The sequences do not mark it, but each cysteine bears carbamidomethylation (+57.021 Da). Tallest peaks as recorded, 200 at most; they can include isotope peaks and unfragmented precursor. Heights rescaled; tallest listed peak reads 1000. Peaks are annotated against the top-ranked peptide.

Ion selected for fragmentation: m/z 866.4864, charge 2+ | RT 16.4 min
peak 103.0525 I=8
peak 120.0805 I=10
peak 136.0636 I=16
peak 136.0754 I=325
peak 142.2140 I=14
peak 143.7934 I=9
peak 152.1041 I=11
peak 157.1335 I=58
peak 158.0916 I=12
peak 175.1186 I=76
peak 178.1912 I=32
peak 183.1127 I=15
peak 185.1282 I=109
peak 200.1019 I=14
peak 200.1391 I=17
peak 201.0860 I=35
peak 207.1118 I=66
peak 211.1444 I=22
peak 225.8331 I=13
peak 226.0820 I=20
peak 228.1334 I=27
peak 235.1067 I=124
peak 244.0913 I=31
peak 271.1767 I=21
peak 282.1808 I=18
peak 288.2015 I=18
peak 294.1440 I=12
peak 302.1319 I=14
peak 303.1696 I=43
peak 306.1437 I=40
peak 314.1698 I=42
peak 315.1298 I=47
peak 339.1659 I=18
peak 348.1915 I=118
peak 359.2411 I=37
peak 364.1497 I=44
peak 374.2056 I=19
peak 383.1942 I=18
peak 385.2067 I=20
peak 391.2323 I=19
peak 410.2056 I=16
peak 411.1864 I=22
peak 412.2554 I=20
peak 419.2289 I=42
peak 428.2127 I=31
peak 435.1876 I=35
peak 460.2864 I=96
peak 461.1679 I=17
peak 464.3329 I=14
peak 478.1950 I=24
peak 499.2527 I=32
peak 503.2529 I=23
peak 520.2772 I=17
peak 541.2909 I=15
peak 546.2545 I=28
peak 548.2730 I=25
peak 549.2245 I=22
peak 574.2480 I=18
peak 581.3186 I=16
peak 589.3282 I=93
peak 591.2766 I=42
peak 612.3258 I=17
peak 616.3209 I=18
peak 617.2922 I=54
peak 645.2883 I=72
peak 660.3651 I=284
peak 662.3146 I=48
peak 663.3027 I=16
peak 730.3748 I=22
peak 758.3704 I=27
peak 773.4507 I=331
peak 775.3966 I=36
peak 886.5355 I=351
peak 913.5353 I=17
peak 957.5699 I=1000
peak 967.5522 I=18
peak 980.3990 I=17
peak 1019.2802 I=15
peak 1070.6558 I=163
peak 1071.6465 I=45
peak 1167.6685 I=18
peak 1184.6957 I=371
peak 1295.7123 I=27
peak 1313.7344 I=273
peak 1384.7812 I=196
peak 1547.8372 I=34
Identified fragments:
* 175.1186 = y1
* 288.2015 = y2
* 359.2411 = y3
* 460.2864 = y4
* 589.3282 = y5
* 660.3651 = y6
* 773.4507 = y7
* 886.5355 = y8
* 957.5699 = y9
* 1070.6558 = y10
* 1184.6957 = y11
* 1313.7344 = y12
* 1384.7812 = y13
* 1547.8372 = y14
* 185.1282 = b2
* 348.1915 = b3
* 419.2289 = b4
* 548.2730 = b5
* 662.3146 = b6
* 775.3966 = b7
* 158.0916 = y1-17
* 271.1767 = y2-17
* 1167.6685 = y11-17
* 645.2883 = b6-17
* 758.3704 = b7-17
* 157.1335 = a2
* 391.2323 = a4
* 520.2772 = a5
* 200.1391 = internal NI-28
* 201.0860 = internal AE
* 207.1118 = internal AY-28
* 226.0820 = internal EN-18
* 228.1334 = internal NI
* 235.1067 = internal AY
* 244.0913 = internal EN
* 302.1319 = internal AET
* 306.1437 = internal AYA
* 314.1698 = internal LAE
* 315.1298 = internal AEN
* 364.1497 = internal YAE
* 412.2554 = internal NIAL
* 428.2127 = internal AENI
* 435.1876 = internal AYAE
* 478.1950 = internal YAEN
* 136.0754 = Imm-Y
Ranking:
1) LAYAENIALLAETALR	0.99
Modifications: none
Formula: C78H130N20O24
Theoretical neutral mass: 1730.9567 Da
Precursor error: +0.9 ppm
Explained intensity: 85%
Backbone bonds with an ion: 14 of 15
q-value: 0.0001
Measured neutral mass: 1730.958 Da

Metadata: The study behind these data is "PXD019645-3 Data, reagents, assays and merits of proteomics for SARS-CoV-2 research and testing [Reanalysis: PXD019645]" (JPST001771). Sample details: material: cells. Digestion protease: trypsin. Tandem mass spectra were obtained on Orbitrap Fusion Lumos.